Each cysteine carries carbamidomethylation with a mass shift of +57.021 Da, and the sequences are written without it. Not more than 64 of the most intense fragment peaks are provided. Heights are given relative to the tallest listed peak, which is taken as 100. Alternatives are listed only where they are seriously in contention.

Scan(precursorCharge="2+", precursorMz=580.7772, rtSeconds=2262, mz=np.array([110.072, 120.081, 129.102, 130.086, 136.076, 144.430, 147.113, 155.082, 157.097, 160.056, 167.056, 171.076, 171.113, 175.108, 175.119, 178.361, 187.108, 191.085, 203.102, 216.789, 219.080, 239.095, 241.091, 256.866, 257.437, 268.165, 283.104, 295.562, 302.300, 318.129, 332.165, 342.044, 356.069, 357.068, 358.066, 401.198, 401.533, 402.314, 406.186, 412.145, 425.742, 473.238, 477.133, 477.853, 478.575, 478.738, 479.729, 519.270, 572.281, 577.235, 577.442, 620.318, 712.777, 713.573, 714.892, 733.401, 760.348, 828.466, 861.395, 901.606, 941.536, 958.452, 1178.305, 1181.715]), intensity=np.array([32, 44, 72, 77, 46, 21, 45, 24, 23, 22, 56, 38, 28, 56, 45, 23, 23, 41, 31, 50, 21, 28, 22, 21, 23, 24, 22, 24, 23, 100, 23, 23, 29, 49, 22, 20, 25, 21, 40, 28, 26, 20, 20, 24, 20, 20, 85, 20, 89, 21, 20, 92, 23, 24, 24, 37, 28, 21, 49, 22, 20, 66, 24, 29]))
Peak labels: 147.113 y_1, 760.348 y_6, 861.395 y_7, 958.452 y_8, 479.729 y_8 2+, 203.102 b_2, 401.198 b_4, 129.102 y_1-H2O, 130.086 y_1-NH3, 175.108 a_2, 120.081 imm. F, 136.076 imm. Y
Sequences that fit:
1. TTPTDSFYTK [0.90]
Elemental formula: C52H77N11O19; Calculated monoisotopic mass: 1159.5397 Da; Mass error: +0.1 ppm; Matched intensity: 28%; Backbone bonds with an ion: 4 of 9; Protein: Phospholipase (A0A0F7SX15); Protein positions: 909-918; Protein's organism: Phaffia rhodozyma; Precursor neutral mass: 1159.540 Da; Residues the ladder does not order: D5-T9
Another precursor seems to contribute: QGNELTIACR [z=2] - 175.119 y_1, 406.186 y_3, 519.270 y_4, 620.318 y_5, 733.401 y_6

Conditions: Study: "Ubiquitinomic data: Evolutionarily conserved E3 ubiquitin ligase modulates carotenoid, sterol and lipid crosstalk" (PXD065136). Biological source: Phaffia rhodozyma. Sample conditions: strain: CBS 6938; material: cells; time: 12 h culture; extract: K-ε-GG ubiquitin remnant peptide enrichment. Digested with trypsin. How were the spectra acquired? On Q Exactive HF-X, using HCD.